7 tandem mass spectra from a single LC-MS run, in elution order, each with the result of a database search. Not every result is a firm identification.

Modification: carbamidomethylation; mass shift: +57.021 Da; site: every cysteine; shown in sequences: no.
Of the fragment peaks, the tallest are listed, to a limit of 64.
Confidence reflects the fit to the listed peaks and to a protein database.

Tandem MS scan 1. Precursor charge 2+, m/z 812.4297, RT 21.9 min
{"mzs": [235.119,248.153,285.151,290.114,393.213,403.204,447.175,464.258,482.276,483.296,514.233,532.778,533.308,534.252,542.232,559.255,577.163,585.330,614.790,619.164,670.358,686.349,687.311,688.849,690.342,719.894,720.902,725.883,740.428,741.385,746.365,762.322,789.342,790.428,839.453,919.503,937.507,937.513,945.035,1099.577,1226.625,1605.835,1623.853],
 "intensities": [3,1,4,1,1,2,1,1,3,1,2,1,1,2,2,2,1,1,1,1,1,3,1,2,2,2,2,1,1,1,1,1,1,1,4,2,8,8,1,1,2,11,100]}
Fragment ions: nothing assigned
Candidates, best first: no reliable match
Measured neutral mass: 1622.845 Da

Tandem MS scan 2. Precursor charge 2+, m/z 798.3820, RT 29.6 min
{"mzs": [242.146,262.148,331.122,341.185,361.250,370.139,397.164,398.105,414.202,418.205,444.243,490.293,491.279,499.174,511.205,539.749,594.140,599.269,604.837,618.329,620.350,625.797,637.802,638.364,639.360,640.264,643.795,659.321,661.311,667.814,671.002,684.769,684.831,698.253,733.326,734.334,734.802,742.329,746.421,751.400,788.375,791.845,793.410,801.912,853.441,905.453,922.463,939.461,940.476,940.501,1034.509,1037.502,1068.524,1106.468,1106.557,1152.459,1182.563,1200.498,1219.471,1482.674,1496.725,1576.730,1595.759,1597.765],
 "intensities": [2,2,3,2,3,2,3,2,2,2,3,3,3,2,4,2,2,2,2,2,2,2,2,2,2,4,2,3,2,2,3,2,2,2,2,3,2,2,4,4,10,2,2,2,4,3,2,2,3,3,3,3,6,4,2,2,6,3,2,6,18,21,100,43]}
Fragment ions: 361.250 y(3) +LTK; 490.293 y(4) +E; 751.400 y(6) +NF; 939.461 y(8) +ST; 1068.524 y(9) +E; 1182.563 y(10) +N; 1482.674 y(13) +N(deam)GQ; 414.202 b(4); 1106.468 b(10); 922.463 y(8)-NH3; 733.326 y(13)-NH3++; 397.164 b(4)-NH3; 511.205 b(5)-NH3; 640.264 b(6)-NH3; 1595.759 prec
Candidates, best first:
  LN(deam)GQNESTNFELTK [80%]
  LNGQ(deam)NESTNFELTK [10%]
Measured neutral mass: 1594.749 Da

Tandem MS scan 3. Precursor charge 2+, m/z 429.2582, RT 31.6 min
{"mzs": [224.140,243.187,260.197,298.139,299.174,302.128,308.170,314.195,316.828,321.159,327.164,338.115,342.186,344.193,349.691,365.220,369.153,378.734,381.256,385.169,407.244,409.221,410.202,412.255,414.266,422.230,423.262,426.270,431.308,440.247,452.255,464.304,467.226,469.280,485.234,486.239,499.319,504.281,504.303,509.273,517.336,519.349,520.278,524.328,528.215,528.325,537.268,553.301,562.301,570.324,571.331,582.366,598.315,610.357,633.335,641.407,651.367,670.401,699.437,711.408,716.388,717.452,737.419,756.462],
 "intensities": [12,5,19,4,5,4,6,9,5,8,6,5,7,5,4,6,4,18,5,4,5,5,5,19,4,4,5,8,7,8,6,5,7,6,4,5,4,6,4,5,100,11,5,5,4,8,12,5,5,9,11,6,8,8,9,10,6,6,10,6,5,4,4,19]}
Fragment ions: 260.197 y(2) +LK; 517.336 y(5) +SGL; 699.437 y(7) +S(-h2o)I; 756.462 y(8) +G; 378.734 y(8)++; 485.234 b(6); 598.315 b(7) +L; 711.408 b(8) +L; 499.319 y(5)-H2O; 410.202 b(5)-H2O; 467.226 b(6)-H2O; 570.324 a(7); 327.164 int(GS(-h2o)IS)
Candidates, best first:
  TGS(-h2o)ISGLLK [75%]
  T(-h2o)GSISGLLK [10%]
Measured neutral mass: 856.502 Da

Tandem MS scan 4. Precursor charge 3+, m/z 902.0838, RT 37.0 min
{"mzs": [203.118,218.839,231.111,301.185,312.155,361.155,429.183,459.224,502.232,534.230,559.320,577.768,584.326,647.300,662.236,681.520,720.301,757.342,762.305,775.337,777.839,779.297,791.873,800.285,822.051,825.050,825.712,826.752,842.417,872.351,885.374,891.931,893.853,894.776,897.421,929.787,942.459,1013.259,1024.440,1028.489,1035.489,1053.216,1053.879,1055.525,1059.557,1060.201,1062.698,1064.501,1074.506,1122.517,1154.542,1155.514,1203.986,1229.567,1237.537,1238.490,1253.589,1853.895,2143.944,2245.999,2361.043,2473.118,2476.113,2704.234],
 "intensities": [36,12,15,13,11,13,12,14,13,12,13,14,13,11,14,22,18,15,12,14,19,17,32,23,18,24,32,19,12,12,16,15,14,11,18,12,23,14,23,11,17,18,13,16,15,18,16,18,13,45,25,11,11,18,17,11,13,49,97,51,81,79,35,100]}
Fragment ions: 559.320 y(5); 942.459 y(8) +HMN(deam); 1154.542 y(10) +PD; 577.768 y(10)++; 791.873 y(15)++; 891.931 y(17)++ +TV; 1853.895 y(18) +A; 2245.999 y(21) +TCM; 2361.043 y(22) +D; 1237.537 y(23)++ +L; 459.224 b(4); 720.301 b(6) +TC; 1122.517 b(10); 203.118 a(2); 2704.234 prec
Candidates, best first:
  MVLDTCMATVGAVSNPDHMN(deam)QNLGK [60%]
Measured neutral mass: 2703.230 Da

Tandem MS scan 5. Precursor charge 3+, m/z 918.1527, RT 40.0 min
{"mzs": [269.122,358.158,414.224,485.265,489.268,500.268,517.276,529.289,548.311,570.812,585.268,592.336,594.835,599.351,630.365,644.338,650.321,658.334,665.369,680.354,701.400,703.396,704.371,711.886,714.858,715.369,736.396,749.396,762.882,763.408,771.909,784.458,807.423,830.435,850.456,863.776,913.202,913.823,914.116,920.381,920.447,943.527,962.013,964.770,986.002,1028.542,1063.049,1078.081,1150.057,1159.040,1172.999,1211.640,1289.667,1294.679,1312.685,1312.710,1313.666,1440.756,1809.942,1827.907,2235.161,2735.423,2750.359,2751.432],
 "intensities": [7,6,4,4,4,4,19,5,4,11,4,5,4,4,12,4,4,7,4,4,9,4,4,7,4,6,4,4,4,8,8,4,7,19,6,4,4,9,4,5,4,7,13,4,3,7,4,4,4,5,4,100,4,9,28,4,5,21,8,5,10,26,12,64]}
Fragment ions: 517.276 y(4); 630.365 y(5) +L; 701.400 y(6) +A; 830.435 y(7) +E; 943.527 y(8) +L; 529.289 y(9)++ +N; 1312.685 y(12) +TPG; 599.351 b(5); 570.812 b(10)++; 1211.640 b(11) +A; 1312.710 b(12) +T; 1440.756 b(13) +Q; 1809.942 b(17); 962.013 b(18)++ +L; 1289.667 b(24)++; 1294.679 b(12)-H2O; 711.886 b(13)-H2O++; 762.882 b(14)-NH3++
Candidates, best first:
  ILKDEAIDELATQTPGNLEALN(deam)NLR [50%]
  ILKDEAIDELATQTPGNLEALNN(deam)LR [45%]
Measured neutral mass: 2751.436 Da

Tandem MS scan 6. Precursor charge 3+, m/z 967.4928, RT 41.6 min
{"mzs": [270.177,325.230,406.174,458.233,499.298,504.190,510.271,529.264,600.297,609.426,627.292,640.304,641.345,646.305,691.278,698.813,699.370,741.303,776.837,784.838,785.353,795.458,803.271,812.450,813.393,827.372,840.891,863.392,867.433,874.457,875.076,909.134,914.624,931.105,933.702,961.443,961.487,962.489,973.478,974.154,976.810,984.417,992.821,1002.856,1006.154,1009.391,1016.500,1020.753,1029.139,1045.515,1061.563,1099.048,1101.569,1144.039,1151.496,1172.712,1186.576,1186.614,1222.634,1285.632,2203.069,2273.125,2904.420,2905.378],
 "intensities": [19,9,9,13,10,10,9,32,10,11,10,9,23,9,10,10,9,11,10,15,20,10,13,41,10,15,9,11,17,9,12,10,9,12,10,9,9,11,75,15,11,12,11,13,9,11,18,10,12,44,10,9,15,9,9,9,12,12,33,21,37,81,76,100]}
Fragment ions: 1016.500 y(19)++; 2273.125 y(22) +ALG; 1186.614 y(23)++ +V; 458.233 b(4); 529.264 b(5) +A; 699.370 b(7) +VA; 812.450 b(8) +L; 961.487 prec-H2O+++
Candidates, best first:
  SIQEAVALGSPGYIAN(deam)TVGASIDHELMR [35%]
Measured neutral mass: 2899.457 Da

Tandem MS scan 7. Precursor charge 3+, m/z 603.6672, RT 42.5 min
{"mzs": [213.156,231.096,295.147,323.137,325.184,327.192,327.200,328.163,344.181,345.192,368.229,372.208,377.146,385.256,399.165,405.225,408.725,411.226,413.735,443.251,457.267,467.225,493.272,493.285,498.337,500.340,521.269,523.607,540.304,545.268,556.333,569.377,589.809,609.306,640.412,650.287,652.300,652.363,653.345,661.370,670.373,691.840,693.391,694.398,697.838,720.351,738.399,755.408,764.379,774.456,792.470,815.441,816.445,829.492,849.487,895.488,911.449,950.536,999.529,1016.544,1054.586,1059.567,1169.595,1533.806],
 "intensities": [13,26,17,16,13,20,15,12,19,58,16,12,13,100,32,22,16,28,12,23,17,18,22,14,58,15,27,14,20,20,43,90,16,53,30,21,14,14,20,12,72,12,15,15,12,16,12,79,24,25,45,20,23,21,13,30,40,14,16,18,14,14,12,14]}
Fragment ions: 385.256 y(3) +PLR; 498.337 y(4) +L; 569.377 y(5) +A; 640.412 y(6) +A; 493.272 b(4); 693.391 b(6) +LS; 792.470 b(7) +V; 1169.595 b(10) +FDN(deam); 368.229 y(3)-NH3; 999.529 y(9)-H2O; 774.456 b(7)-H2O; 467.225 int(EHLS)
Candidates, best first:
  LLEHLSVFDN(deam)AALPLR [75%]
  LLEHLSVFDNAALPLR via the M+1 peak [10%]
Measured neutral mass: 1807.980 Da

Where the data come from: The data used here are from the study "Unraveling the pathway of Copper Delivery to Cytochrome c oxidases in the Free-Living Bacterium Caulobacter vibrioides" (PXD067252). The sample comes from Caulobacter vibrioides NA1000. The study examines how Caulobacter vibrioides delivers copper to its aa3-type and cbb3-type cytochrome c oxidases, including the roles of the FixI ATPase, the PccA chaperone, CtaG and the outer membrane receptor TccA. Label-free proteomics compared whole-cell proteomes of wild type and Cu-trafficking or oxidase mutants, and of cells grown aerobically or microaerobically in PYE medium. The sample: strain: NA1000; material: whole cells. The proteins underwent trypsin digestion. Acquired on timsTOF Pro.